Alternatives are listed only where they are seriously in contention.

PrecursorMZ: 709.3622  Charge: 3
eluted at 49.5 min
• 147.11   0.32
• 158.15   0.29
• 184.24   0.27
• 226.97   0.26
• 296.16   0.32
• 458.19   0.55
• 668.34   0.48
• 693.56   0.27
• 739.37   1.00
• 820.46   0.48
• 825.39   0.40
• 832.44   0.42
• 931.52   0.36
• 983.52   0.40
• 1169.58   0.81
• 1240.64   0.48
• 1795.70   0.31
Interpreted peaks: 147.11 [y1]; 458.19 [b4]; 668.34 [b6]; 739.37 [b7]; 820.46 [y7]; 983.52 [y8]; 1169.58 [y10]; 1240.64 [y11]
Hits:
#1 RGEDPLAFAGEYGSRPLYK: high, 90%
Formula: C96H144N26O29 | Monoisotopic mass: 2125.0593 Da | Precursor mass error: +2.6 ppm | Matched intensity: 61% | Bond coverage: 8 of 18 | Protein match: Eukaryotic translation initiation factor 3 subunit L (ASPBRDRAFT_65600, A0A1L9UJP0) | Protein positions: 175-193 | Species: Aspergillus brasiliensis | Measured neutral mass: 2125.065 Da | Residues whose order the peaks leave open: R1-D4, P5-L6, G10-E11, G13-Y18

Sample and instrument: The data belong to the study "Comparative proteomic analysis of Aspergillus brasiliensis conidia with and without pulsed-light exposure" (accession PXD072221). Origin (species): Aspergillus brasiliensis CBS 101740. Conditions of this sample: strain: CBS 101740; material: conidia; treatment: pulsed light; dose: 1.24 J/cm2. Proteins were subjected to digestion with trypsin. The instrument used was Q Exactive HF.